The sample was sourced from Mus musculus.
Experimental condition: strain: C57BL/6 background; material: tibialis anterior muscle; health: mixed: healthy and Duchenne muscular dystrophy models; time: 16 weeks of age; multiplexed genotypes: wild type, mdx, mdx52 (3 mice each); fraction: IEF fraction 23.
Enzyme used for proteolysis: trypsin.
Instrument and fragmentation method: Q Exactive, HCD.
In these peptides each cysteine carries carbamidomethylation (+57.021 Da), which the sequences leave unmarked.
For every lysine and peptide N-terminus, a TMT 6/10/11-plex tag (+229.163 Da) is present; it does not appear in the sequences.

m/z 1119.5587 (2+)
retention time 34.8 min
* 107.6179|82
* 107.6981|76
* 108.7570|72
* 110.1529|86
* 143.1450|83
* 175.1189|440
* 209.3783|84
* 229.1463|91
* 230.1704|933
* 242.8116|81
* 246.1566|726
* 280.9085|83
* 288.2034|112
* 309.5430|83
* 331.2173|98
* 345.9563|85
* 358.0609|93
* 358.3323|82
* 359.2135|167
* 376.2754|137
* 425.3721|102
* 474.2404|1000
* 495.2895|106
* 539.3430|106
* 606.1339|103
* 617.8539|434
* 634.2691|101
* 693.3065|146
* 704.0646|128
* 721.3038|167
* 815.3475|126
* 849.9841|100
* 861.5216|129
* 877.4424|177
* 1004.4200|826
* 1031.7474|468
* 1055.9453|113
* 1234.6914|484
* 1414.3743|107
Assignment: EDCSPADKPYIEEAR (confident, 99%)
Elemental formula: C90[13C]8H154N22[15N]2O33S
Intensity explained: 66%
Taxon: Mus musculus
Measured neutral mass: 2237.103 Da
Stretches of unproven order: P5-D7, P9-E13
Identified fragments: 175.1189: y1, 246.1566: y2, 877.4424: y7, 1234.6914: y8, 617.8539: y8++, 359.2135: b1, 474.2404: b2, 634.2691: b3, 721.3038: b4, 1004.4200: b7, 331.2173: a1, 693.3065: a4, 230.1704: cleaved tag